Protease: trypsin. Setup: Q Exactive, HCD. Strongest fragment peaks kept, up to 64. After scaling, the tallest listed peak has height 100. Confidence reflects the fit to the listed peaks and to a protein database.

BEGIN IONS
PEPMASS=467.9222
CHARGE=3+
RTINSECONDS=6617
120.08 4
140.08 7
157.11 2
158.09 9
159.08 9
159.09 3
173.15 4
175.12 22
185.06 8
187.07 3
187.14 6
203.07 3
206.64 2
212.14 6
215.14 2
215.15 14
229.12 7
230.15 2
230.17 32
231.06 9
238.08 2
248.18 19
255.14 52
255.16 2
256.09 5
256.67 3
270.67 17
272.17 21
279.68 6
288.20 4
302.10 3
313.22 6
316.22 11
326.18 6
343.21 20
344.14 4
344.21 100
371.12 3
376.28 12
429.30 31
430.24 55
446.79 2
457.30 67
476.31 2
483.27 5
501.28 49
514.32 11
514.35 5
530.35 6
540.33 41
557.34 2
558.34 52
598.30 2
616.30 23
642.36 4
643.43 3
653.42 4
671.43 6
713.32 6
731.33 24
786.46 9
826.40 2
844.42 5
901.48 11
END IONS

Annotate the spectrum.
175.12 -> y1 +R, 272.17 -> y2 +P, 343.21 -> y3 +A, 430.24 -> y4 +S, 501.28 -> y5 +A, 616.30 -> y6 +D, 731.33 -> y7 +D, 844.42 -> y8 +L, 344.21 -> b1 +(tmt)-N, 457.30 -> b2 +I, 558.34 -> b3 +T, 671.43 -> b4 +L, 786.46 -> b5 +D, 901.48 -> b6 +D, 157.11 -> y1-18, 158.09 -> y1-17, 255.14 -> y2-17, 326.18 -> y3-17, 483.27 -> y5-18, 598.30 -> y6-18, 713.32 -> y7-18, 826.40 -> y8-18, 540.33 -> b3-18, 653.42 -> b4-18, 316.22 -> a1, 429.30 -> a2, 530.35 -> a3, 643.43 -> a4, 159.08 -> AS internal, 187.07 -> DA internal, 187.14 -> IT-28 internal, 203.07 -> DD-28 internal, 215.14 -> IT internal, 229.12 -> LD internal, 231.06 -> DD internal, 302.10 -> DDA internal, 344.14 -> LDD internal, 230.17 -> whole tag

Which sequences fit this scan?
(tmt)-NITLDDASAPR (prob. 0.99)

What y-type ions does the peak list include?
y1, y2, y3, y4, y5, y6, y7 and y8.